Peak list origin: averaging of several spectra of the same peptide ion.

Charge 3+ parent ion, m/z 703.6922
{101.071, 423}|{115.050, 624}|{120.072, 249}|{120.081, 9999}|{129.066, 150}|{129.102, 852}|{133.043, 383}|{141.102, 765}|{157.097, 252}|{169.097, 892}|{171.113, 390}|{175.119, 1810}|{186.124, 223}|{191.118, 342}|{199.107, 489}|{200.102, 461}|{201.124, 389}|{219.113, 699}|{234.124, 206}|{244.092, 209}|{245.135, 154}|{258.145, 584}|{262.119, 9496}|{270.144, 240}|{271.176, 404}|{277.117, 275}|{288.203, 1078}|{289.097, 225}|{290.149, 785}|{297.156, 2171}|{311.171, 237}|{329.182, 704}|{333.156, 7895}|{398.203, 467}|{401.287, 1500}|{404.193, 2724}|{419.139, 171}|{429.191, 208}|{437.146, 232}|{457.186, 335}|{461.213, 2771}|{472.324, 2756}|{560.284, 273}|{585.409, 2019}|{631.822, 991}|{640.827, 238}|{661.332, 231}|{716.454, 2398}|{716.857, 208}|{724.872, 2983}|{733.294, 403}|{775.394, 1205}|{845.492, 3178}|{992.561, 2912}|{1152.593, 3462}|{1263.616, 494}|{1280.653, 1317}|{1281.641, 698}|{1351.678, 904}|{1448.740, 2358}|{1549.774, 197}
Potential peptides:
#1 (carb)-AFAAGVTPAQC(cam)FEMLALIR (0.99)
Modifications: carbamylation on the N-terminus and carbamidomethylation on C11 | Molecular formula: C94H149N25O26S2 | Matched intensity: 98% | Residues whose order the peaks leave open: none
Ions assigned:
{101.071, 423} <immonium Q>|{115.050, 624} <b_1>|{120.072, 249} <none>|{120.081, 9999} <immonium F>|{129.066, 150} <internal AG>|{129.102, 852} <internal GV-28>|{133.043, 383} <immonium C(cam)>|{141.102, 765} <internal PA-28>|{157.097, 252} <internal GV>|{169.097, 892} <internal PA>|{171.113, 390} <internal TP-28>|{175.119, 1810} <y_1>|{186.124, 223} <none>|{191.118, 342} <internal FA-28>|{199.107, 489} <internal TP>|{200.102, 461} <internal AQ>|{201.124, 389} <internal VT>|{219.113, 699} <internal FA>|{234.124, 206} <a_2>|{244.092, 209} <none>|{245.135, 154} <internal ML>|{258.145, 584} <internal GVT>|{262.119, 9496} <b_2>|{270.144, 240} <internal TPA>|{271.176, 404} <y_2-17>|{277.117, 275} <internal FE>|{288.203, 1078} <y_2>|{289.097, 225} <internal QC(cam)>|{290.149, 785} <internal FAA>|{297.156, 2171} <internal PAQ>|{311.171, 237} <none>|{329.182, 704} <internal AGVT>|{333.156, 7895} <b_3>|{398.203, 467} <internal TPAQ>|{401.287, 1500} <y_3>|{404.193, 2724} <b_4>|{419.139, 171} <internal C(cam)FE-18>|{429.191, 208} <none>|{437.146, 232} <internal C(cam)FE>|{457.186, 335} <internal PAQC(cam)>|{461.213, 2771} <b_5>|{472.324, 2756} <y_4>|{560.284, 273} <b_6>|{585.409, 2019} <y_5>|{631.822, 991} <y_10-18^2+>|{640.827, 238} <y_10^2+>|{661.332, 231} <b_7>|{716.454, 2398} <y_6>|{716.857, 208} <none>|{724.872, 2983} <y_12^2+>|{733.294, 403} <internal PAQC(cam)FE>|{775.394, 1205} <y_13^2+>|{845.492, 3178} <y_7>|{992.561, 2912} <y_8>|{1152.593, 3462} <y_9>|{1263.616, 494} <y_10-17>|{1280.653, 1317} <y_10>|{1281.641, 698} <y_10 13C>|{1351.678, 904} <y_11>|{1448.740, 2358} <y_12>|{1549.774, 197} <y_13>

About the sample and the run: The sample under study is from Escherichia coli. The spectra were recorded with HCD fragmentation.